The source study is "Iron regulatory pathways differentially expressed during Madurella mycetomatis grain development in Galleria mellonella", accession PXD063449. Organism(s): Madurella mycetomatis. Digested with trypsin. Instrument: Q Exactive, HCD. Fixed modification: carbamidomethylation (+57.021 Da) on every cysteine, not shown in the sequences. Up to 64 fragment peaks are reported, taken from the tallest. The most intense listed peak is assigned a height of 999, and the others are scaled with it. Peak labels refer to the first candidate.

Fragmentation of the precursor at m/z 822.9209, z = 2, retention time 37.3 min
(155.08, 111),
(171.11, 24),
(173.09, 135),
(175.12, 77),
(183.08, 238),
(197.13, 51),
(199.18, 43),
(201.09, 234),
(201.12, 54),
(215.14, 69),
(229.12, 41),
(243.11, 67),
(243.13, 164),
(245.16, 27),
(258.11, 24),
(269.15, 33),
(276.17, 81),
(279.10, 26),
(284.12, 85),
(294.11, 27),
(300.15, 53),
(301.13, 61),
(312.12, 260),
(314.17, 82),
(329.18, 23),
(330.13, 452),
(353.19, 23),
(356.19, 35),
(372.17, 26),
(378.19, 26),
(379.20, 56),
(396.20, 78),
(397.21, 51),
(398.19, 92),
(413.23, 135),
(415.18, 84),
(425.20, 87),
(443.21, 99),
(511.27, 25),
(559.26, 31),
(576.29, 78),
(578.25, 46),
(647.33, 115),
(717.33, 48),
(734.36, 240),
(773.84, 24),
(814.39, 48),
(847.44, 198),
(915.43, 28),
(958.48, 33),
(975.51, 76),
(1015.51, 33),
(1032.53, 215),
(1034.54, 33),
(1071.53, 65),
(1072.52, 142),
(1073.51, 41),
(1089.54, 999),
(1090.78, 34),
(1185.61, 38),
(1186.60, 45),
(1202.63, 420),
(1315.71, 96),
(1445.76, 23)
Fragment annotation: 175.12 y_1 +R, 276.17 y_2 +T, 413.23 y_3 +H, 576.29 y_4 +Y, 647.33 y_5 +A, 734.36 y_6 +S, 847.44 y_7 +L, 975.51 y_8 +Q, 1032.53 y_9 +G, 1089.54 y_10 +G, 1202.63 y_11 +L, 1315.71 y_12 +L, 201.09 b_2 +EA, 330.13 b_3 +E, 443.21 b_4 +L, 396.20 y_3-NH3, 559.26 y_4-NH3, 717.33 y_6-NH3, 958.48 y_8-NH3, 1071.53 y_10-H2O, 1072.52 y_10-NH3, 1185.61 y_11-NH3, 183.08 b_2-H2O, 312.12 b_3-H2O, 425.20 b_4-H2O, 173.09 a_2, 171.11 int LG, 201.12 int LS, 215.14 int EL-CO, 243.11 int GGQ, 243.13 int EL, 301.13 int YH, 314.17 int AEL, 329.18 int QLS, 1186.60 y_11-NH3 iso1
Suggested sequence: EAELLGGQLSAYHTR - 99%
Modifications: none; Calculated mass: 1643.8267 Da; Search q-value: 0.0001; From protein: Cytochrome b-c1 complex subunit 2, mitochondrial (MMYC01_202011, A0A175WDA3); Position in protein: 102-116; Taxon: Madurella mycetomatis; Residues whose order the peaks leave open: E1-A2